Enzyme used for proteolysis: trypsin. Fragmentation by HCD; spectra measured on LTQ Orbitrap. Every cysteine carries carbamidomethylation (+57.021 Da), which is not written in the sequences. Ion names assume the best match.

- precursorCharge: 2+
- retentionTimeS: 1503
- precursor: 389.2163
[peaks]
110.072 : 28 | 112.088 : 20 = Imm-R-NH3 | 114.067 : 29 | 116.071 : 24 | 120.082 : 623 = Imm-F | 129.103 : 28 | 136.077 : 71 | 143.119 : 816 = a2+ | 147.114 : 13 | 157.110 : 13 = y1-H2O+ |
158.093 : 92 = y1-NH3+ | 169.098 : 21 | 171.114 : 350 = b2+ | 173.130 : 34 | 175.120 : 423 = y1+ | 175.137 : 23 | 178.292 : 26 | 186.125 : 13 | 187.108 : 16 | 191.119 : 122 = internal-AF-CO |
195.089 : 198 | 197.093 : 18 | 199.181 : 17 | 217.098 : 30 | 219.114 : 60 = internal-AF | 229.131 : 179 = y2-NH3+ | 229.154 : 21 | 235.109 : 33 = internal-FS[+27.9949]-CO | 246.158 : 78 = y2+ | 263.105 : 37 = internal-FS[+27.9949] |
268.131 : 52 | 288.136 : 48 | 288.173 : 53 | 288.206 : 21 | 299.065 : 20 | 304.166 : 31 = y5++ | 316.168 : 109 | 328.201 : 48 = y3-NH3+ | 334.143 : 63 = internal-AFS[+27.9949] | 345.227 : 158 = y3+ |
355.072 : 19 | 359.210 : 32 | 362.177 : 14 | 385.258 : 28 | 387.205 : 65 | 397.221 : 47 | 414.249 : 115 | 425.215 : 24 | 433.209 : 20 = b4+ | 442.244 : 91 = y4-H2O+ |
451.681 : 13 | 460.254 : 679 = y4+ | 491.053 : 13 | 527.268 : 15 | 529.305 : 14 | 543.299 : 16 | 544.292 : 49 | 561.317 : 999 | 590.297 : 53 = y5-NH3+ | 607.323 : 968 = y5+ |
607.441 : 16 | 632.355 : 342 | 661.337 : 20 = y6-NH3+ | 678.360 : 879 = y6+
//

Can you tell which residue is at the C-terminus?
R, arginine.

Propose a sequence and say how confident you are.
  VAFS[+27.9949]VAR (0.90)

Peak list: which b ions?
b2 and b4.

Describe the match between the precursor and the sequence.
A theoretical m/z of 389.2163 puts the error at -0.1 ppm.

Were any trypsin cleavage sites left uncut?
It has none.

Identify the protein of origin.
Large ribosomal subunit protein uL3 (RPL3, P39023), residues 262 to 268.